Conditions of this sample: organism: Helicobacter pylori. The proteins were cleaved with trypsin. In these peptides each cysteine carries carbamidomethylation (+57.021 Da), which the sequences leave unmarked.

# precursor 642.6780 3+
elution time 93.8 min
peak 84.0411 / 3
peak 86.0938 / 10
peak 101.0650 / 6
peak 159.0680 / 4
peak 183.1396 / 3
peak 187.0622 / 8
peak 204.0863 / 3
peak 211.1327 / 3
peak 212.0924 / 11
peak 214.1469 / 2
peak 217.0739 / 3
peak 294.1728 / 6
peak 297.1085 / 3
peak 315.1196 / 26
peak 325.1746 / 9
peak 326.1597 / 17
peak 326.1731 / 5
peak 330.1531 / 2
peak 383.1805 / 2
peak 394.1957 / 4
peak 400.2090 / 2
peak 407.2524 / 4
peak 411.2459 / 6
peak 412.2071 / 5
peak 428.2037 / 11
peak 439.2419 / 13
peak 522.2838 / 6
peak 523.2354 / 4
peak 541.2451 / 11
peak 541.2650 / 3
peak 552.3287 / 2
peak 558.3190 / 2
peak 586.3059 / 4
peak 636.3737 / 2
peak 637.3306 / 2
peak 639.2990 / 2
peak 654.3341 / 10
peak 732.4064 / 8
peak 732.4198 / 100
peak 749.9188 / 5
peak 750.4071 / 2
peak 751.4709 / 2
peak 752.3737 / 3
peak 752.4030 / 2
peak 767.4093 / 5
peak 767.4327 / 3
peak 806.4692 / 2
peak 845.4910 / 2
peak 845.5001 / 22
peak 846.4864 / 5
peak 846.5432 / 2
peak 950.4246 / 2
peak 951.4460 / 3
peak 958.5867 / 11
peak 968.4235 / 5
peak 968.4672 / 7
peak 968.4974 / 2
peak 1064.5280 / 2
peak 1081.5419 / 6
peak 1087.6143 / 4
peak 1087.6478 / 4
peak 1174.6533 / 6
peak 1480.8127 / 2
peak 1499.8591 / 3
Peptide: DAQIPNLSEILPLDIFK
Confidence in the match: almost certain
Modifications: none | Molecular formula: C89H144N20O27 | Error: -20.1 ppm | Intensity explained: 51% | Cleavages seen: 11 of 16 | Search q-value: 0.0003 | Source protein: Phenylalanine--tRNA ligase beta subunit (pheT, P56145) | Measured neutral mass: 1925.012 Da | Order not shown by the fragments: D1-Q3, P5-N6, P12-L13, F16-K17
Assigned peaks:
m/z 86.09: imm. L/I
m/z 294.17: y2+
m/z 407.25: y3+
m/z 428.20: b4+
m/z 522.28: y4+
m/z 639.30: b6+
m/z 654.33: int PNLSEI
m/z 732.42: y6+
m/z 749.92: y13++
m/z 752.40: b7+
m/z 806.47: y14++
m/z 845.50: y7+
m/z 951.45: b9-NH3+
m/z 958.59: y8+
m/z 968.47: b9+
m/z 1064.53: b10-NH3+
m/z 1081.54: b10+
m/z 1087.65: y9+
m/z 1174.65: y10+
m/z 1480.81: y13-H2O+